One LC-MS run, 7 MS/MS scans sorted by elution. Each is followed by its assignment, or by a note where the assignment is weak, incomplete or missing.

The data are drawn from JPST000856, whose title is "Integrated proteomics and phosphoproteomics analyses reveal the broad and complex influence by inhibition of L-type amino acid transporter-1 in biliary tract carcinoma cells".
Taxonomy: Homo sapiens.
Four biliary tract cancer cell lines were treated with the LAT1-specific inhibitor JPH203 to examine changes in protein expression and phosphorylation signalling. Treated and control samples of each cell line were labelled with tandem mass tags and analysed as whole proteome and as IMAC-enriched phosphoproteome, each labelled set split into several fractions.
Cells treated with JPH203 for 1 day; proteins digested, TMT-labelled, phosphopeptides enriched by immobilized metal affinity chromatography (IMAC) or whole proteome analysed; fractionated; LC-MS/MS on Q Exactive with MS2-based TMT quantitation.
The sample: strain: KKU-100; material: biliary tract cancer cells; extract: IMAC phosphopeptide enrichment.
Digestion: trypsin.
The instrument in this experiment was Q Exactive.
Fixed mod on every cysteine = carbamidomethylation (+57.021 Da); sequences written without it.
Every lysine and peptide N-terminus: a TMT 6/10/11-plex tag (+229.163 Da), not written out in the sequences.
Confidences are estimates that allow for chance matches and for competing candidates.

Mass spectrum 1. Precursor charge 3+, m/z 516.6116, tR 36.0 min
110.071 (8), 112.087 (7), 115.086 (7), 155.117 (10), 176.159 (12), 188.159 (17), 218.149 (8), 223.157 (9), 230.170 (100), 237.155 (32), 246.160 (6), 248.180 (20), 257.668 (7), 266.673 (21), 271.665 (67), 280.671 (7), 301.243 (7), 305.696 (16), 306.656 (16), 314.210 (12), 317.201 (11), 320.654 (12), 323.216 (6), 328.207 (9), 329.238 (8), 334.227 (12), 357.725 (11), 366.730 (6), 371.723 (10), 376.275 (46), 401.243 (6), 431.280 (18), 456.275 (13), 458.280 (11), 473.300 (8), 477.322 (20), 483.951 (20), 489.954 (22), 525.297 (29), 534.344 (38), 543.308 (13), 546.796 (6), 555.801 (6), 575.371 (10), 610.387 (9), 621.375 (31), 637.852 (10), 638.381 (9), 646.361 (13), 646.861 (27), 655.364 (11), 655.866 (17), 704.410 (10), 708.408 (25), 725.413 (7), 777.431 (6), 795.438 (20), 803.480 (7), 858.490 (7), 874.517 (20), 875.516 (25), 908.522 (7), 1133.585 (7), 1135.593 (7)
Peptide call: SRS[+79.9663]LSSSGTK, firm, 99%
Mass error: +0.5 ppm
Cleavages seen: 9 of 9
Taxon: Homo sapiens
Fragment ions:
110.071 8 ?
112.087 7 imm. R-NH3
115.086 7 ?
155.117 10 ?
176.159 12 ?
188.159 17 ?
218.149 8 ?
223.157 9 ?
230.170 100 tag ion
237.155 32 b2++
246.160 6 ?
248.180 20 ?
257.668 7 ?
266.673 21 ?
271.665 67 b3-H3PO4++
280.671 7 ?
301.243 7 ?
305.696 16 ?
306.656 16 ?
314.210 12 ?
317.201 11 b1
320.654 12 b3++
323.216 6 ?
328.207 9 b4-H3PO4++
329.238 8 ?
334.227 12 ?
357.725 11 ?
366.730 6 ?
371.723 10 b5-H3PO4++
376.275 46 y1
401.243 6 ?
431.280 18 ?
456.275 13 b2-NH3
458.280 11 ?
473.300 8 b2
477.322 20 y2
483.951 20 parent-H3PO4+++
489.954 22 ?
525.297 29 ?
534.344 38 y3
543.308 13 ?
546.796 6 ?
555.801 6 ?
575.371 10 ?
610.387 9 ?
621.375 31 y4
637.852 10 ?
638.381 9 ?
646.361 13 ?
646.861 27 ?
655.364 11 ?
655.866 17 ?
704.410 10 ?
708.408 25 y5
725.413 7 ?
777.431 6 y6-H2O
795.438 20 y6
803.480 7 ?
858.490 7 ?
874.517 20 ?
875.516 25 ?
908.522 7 y7
1133.585 7 ?
1135.593 7 ?

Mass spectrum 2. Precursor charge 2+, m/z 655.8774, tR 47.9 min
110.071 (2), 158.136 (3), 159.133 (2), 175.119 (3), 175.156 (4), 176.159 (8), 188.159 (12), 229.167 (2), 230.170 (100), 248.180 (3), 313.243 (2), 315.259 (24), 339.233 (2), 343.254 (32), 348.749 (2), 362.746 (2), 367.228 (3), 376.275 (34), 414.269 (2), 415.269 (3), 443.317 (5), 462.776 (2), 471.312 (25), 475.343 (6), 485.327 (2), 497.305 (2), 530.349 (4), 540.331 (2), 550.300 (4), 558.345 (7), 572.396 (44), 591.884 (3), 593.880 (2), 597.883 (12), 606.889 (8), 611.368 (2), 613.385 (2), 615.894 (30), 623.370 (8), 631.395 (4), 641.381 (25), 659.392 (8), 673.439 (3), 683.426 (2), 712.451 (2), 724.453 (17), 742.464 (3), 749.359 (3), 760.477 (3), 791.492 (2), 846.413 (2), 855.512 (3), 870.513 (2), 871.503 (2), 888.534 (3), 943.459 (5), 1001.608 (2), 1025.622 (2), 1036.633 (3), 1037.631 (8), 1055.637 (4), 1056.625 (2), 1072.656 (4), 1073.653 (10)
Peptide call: IQST[+79.9663]PVK, good, 90% or IQS[+79.9663]TPVK, speculative, 10%
The doubt is over which residue is modified.
Mass error: -0.8 ppm
Cleavages seen: 6 of 6
Taxon: Homo sapiens
Fragment ions, assuming the first:
110.071 2 ?
158.136 3 ?
159.133 2 ?
175.119 3 ?
175.156 4 ?
176.159 8 ?
188.159 12 ?
229.167 2 ?
230.170 100 tag ion
248.180 3 ?
313.243 2 ?
315.259 24 a1
339.233 2 ?
343.254 32 b1
348.749 2 ?
362.746 2 ?
367.228 3 ?
376.275 34 y1
414.269 2 ?
415.269 3 ?
443.317 5 a2
462.776 2 ?
471.312 25 b2
475.343 6 y2
485.327 2 ?
497.305 2 ?
530.349 4 a3
540.331 2 b3-H2O
550.300 4 ?
558.345 7 b3
572.396 44 y3
591.884 3 ?
593.880 2 ?
597.883 12 ?
606.889 8 parent-H3PO4++
611.368 2 ?
613.385 2 ?
615.894 30 ?
623.370 8 ?
631.395 4 ?
641.381 25 b4-H3PO4
659.392 8 ?
673.439 3 ?
683.426 2 ?
712.451 2 ?
724.453 17 ?
742.464 3 y5-H3PO4
749.359 3 ?
760.477 3 ?
791.492 2 ?
846.413 2 ?
855.512 3 ?
870.513 2 ?
871.503 2 ?
888.534 3 ?
943.459 5 ?
1001.608 2 ?
1025.622 2 ?
1036.633 3 ?
1037.631 8 ?
1055.637 4 ?
1056.625 2 ?
1072.656 4 ?
1073.653 10 ?

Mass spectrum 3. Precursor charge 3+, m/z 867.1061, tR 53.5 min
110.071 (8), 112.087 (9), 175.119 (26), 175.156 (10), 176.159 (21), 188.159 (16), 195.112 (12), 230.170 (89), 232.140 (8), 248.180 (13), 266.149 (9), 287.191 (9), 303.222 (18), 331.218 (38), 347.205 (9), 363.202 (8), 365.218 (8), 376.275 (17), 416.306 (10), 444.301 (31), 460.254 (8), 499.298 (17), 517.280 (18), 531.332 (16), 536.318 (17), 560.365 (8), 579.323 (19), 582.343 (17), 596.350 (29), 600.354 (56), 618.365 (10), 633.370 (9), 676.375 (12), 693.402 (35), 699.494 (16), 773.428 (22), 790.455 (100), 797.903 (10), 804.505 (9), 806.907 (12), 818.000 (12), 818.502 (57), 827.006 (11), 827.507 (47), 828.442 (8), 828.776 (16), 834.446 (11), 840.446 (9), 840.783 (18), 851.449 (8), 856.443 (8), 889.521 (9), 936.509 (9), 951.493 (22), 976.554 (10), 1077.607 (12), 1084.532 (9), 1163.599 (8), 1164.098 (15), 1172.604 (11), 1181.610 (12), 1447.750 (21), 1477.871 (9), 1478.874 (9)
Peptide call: TLSS[+79.9663]PSNRPSGETSVPPPPAVGR, good, 85% or TLSSPS[+79.9663]NRPSGETSVPPPPAVGR, speculative, 15%
The doubt is over which residue is modified.
Mass error: -1.6 ppm
Cleavages seen: 14 of 22
Taxon: Homo sapiens
Fragment ions, assuming the first:
110.071 8 ?
112.087 9 imm. R-NH3
175.119 26 y1
175.156 10 ?
176.159 21 ?
188.159 16 ?
195.112 12 int PP
230.170 89 tag ion
232.140 8 y2
248.180 13 ?
266.149 9 int PPA
287.191 9 ?
303.222 18 a1
331.218 38 b1
347.205 9 y7++
363.202 8 int PPPA
365.218 8 int PPAV
376.275 17 ?
416.306 10 a2
444.301 31 b2
460.254 8 int PPPPA
499.298 17 y5
517.280 18 ?
531.332 16 b3
536.318 17 ?
560.365 8 ?
579.323 19 y6-NH3
582.343 17 ?
596.350 29 y6
600.354 56 b4-H3PO4
618.365 10 ?
633.370 9 ?
676.375 12 y7-NH3
693.402 35 y7
699.494 16 ?
773.428 22 y8-NH3
790.455 100 y8
797.903 10 ?
804.505 9 ?
806.907 12 b14-H3PO4++
818.000 12 ?
818.502 57 ?
827.006 11 ?
827.507 47 ?
828.442 8 ?
828.776 16 ?
834.446 11 parent-H3PO4+++
840.446 9 ?
840.783 18 ?
851.449 8 ?
856.443 8 b15-H3PO4++
889.521 9 y9
936.509 9 ?
951.493 22 y19++
976.554 10 y10
1077.607 12 y11
1084.532 9 ?
1163.599 8 ?
1164.098 15 ?
1172.604 11 ?
1181.610 12 ?
1447.750 21 y15
1477.871 9 ?
1478.874 9 ?

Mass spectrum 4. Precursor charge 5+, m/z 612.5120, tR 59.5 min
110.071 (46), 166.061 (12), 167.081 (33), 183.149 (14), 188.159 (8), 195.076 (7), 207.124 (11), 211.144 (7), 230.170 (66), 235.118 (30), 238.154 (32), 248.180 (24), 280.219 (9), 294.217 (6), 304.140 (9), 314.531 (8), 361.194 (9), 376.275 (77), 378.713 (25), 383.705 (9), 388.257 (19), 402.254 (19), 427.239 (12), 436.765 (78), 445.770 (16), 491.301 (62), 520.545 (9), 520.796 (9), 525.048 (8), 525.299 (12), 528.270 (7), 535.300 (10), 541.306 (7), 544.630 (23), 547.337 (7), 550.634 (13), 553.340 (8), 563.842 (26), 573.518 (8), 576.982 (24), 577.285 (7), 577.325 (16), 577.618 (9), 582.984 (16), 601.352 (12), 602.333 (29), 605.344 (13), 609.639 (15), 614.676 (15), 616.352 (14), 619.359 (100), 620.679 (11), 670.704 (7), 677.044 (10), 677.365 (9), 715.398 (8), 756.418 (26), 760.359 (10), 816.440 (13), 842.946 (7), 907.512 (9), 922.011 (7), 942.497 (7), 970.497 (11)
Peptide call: KSES[+79.9663]PFRETEPLVS[+79.9663]PHQDK, good, 85% or KSESPFRET[+79.9663]EPLVS[+79.9663]PHQDK, speculative, 10%
The doubt is over which residue is modified.
Mass error: +1.8 ppm
Cleavages seen: 10 of 18
Taxon: Homo sapiens
Fragment ions, assuming the first:
110.071 46 imm. H
166.061 12 ?
167.081 33 ?
183.149 14 int PL-CO
188.159 8 ?
195.076 7 ?
207.124 11 int PH-CO
211.144 7 int PL
230.170 66 tag ion
235.118 30 int PH
238.154 32 ?
248.180 24 ?
280.219 9 ?
294.217 6 b1++
304.140 9 ?
314.531 8 ?
361.194 9 ?
376.275 77 y1
378.713 25 y4++
383.705 9 ?
388.257 19 ?
402.254 19 b3++
427.239 12 y5++
436.765 78 b4-H3PO4++
445.770 16 ?
491.301 62 y2
520.545 9 ?
520.796 9 ?
525.048 8 ?
525.299 12 ?
528.270 7 ?
535.300 10 ?
541.306 7 ?
544.630 23 ?
547.337 7 ?
550.634 13 ?
553.340 8 ?
563.842 26 ?
573.518 8 ?
576.982 24 ?
577.285 7 b10+++
577.325 16 ?
577.618 9 b10+++ iso1
582.984 16 ?
601.352 12 y3-H2O
602.333 29 y3-NH3
605.344 13 ?
609.639 15 b11+++
614.676 15 ?
616.352 14 y9-H3PO4++
619.359 100 y3
620.679 11 ?
670.704 7 ?
677.044 10 ?
677.365 9 ?
715.398 8 ?
756.418 26 y4
760.359 10 int PFRETE
816.440 13 b10-H3PO4++
842.946 7 ?
907.512 9 ?
922.011 7 ?
942.497 7 a4
970.497 11 b4

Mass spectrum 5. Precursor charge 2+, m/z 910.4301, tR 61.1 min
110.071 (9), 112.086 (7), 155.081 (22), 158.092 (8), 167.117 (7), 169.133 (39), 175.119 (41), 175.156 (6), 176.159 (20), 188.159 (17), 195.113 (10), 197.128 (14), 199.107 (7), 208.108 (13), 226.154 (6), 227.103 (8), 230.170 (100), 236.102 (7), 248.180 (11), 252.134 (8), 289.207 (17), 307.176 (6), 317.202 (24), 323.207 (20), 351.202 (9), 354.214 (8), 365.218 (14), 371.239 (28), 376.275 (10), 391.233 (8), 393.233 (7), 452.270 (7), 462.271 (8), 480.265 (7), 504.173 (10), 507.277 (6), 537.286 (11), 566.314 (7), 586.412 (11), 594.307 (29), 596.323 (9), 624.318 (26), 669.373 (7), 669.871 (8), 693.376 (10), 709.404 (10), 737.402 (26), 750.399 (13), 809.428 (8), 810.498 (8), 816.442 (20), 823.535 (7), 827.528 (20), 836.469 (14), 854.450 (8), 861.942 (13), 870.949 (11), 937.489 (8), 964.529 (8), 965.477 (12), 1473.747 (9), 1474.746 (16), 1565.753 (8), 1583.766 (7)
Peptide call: SYGSLVQSACS[+79.9663]PVR, fair, 75% or SYGSLVQS[+79.9663]ACSPVR, speculative, 20%
The doubt is over which residue is modified.
Taxon: Homo sapiens
Fragment ions, assuming the first:
110.071 9 ?
112.086 7 imm. R-NH3
155.081 22 ?
158.092 8 y1-NH3
167.117 7 ?
169.133 39 ?
175.119 41 y1
175.156 6 ?
176.159 20 ?
188.159 17 ?
195.113 10 ?
197.128 14 ?
199.107 7 ?
208.108 13 ?
226.154 6 ?
227.103 8 ?
230.170 100 tag ion
236.102 7 ?
248.180 11 ?
252.134 8 ?
289.207 17 a1
307.176 6 ?
317.202 24 b1
323.207 20 ?
351.202 9 ?
354.214 8 y3-NH3
365.218 14 ?
371.239 28 y3
376.275 10 ?
391.233 8 ?
393.233 7 ?
452.270 7 a2
462.271 8 ?
480.265 7 b2
504.173 10 ?
507.277 6 ?
537.286 11 b3
566.314 7 ?
586.412 11 ?
594.307 29 ?
596.323 9 a4
624.318 26 b4
669.373 7 ?
669.871 8 ?
693.376 10 ?
709.404 10 a5
737.402 26 b5
750.399 13 ?
809.428 8 ?
810.498 8 ?
816.442 20 ?
823.535 7 ?
827.528 20 ?
836.469 14 b6
854.450 8 ?
861.942 13 ?
870.949 11 ?
937.489 8 ?
964.529 8 b7
965.477 12 ?
1473.747 9 ?
1474.746 16 ?
1565.753 8 ?
1583.766 7 ?

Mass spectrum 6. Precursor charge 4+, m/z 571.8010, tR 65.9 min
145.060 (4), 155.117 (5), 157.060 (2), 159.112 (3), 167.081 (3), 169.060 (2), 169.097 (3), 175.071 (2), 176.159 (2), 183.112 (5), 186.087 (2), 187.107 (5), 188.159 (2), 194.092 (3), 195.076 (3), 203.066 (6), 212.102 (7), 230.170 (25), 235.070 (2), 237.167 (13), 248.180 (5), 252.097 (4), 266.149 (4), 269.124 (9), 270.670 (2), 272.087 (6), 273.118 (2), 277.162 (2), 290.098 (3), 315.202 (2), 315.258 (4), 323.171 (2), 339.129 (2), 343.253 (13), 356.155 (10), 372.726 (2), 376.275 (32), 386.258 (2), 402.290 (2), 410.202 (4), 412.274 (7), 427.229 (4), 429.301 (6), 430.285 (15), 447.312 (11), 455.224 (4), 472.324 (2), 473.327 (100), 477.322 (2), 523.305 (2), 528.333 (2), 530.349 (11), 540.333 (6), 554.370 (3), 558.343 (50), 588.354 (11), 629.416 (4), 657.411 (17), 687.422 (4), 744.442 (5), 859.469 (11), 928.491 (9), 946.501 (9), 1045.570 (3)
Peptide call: LSQVSDSVS[+79.9663]GQTVVDPK, tentative, 55% or LSQVSDSVSGQT[+79.9663]VVDPK, tentative, 45%
The doubt is over which residue is modified.
Taxon: Homo sapiens
Fragment ions, assuming the first:
145.060 4 ?
155.117 5 ?
157.060 2 ?
159.112 3 int VS-CO
167.081 3 ?
169.060 2 ?
169.097 3 int VS-H2O
175.071 2 int SD-CO
176.159 2 ?
183.112 5 ?
186.087 2 int GQ
187.107 5 int VS
188.159 2 ?
194.092 3 ?
195.076 3 ?
203.066 6 int SD
212.102 7 ?
230.170 25 tag ion
235.070 2 ?
237.167 13 y2++
248.180 5 ?
252.097 4 ?
266.149 4 ?
269.124 9 ?
270.670 2 ?
272.087 6 int SDS-H2O
273.118 2 ?
277.162 2 ?
290.098 3 int SDS
315.202 2 ?
315.258 4 a1
323.171 2 ?
339.129 2 ?
343.253 13 b1
356.155 10 ?
372.726 2 ?
376.275 32 y1
386.258 2 ?
402.290 2 a2
410.202 4 ?
412.274 7 b2-H2O
427.229 4 ?
429.301 6 ?
430.285 15 b2
447.312 11 ?
455.224 4 ?
472.324 2 ?
473.327 100 y2
477.322 2 ?
523.305 2 ?
528.333 2 ?
530.349 11 a3
540.333 6 b3-H2O
554.370 3 ?
558.343 50 b3
588.354 11 y3
629.416 4 a4
657.411 17 b4
687.422 4 y4
744.442 5 b5
859.469 11 b6
928.491 9 b7-H2O
946.501 9 b7
1045.570 3 b8

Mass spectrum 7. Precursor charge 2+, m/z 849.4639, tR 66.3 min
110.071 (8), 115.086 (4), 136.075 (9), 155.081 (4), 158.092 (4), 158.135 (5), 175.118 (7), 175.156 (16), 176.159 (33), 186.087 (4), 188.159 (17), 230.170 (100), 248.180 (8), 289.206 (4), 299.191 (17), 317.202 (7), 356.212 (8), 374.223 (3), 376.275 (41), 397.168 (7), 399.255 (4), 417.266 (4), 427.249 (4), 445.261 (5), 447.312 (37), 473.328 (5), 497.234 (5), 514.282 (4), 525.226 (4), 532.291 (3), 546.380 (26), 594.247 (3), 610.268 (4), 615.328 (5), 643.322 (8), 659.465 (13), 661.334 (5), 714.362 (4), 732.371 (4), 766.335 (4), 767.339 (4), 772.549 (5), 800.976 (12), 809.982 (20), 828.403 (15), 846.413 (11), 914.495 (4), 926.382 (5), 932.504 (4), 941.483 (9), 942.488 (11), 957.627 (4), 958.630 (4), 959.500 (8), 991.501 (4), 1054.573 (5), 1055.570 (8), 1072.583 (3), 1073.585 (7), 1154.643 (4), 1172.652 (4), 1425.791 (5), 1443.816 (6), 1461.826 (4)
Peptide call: S[+79.9663]GASEANLIVAK, good, 90% or SGAS[+79.9663]EANLIVAK, speculative, 10%
The doubt is over which residue is modified.
Mass error: -2.0 ppm
Cleavages seen: 8 of 11
Taxon: Homo sapiens
Fragment ions, assuming the first:
110.071 8 ?
115.086 4 ?
136.075 9 ?
155.081 4 ?
158.092 4 ?
158.135 5 ?
175.118 7 ?
175.156 16 ?
176.159 33 ?
186.087 4 ?
188.159 17 ?
230.170 100 tag ion
248.180 8 ?
289.206 4 ?
299.191 17 ?
317.202 7 ?
356.212 8 b2-H3PO4
374.223 3 ?
376.275 41 y1
397.168 7 b1
399.255 4 ?
417.266 4 ?
427.249 4 b3-H3PO4
445.261 5 ?
447.312 37 y2
473.328 5 ?
497.234 5 a3
514.282 4 b4-H3PO4
525.226 4 b3
532.291 3 ?
546.380 26 y3
594.247 3 b4-H2O
610.268 4 ?
615.328 5 ?
643.322 8 b5-H3PO4
659.465 13 y4
661.334 5 ?
714.362 4 b6-H3PO4
732.371 4 ?
766.335 4 ?
767.339 4 ?
772.549 5 y5
800.976 12 ?
809.982 20 ?
828.403 15 b7-H3PO4
846.413 11 ?
914.495 4 ?
926.382 5 b7
932.504 4 ?
941.483 9 b8-H3PO4
942.488 11 ?
957.627 4 y7
958.630 4 ?
959.500 8 ?
991.501 4 ?
1054.573 5 b9-H3PO4
1055.570 8 ?
1072.583 3 ?
1073.585 7 ?
1154.643 4 ?
1172.652 4 ?
1425.791 5 ?
1443.816 6 ?
1461.826 4 ?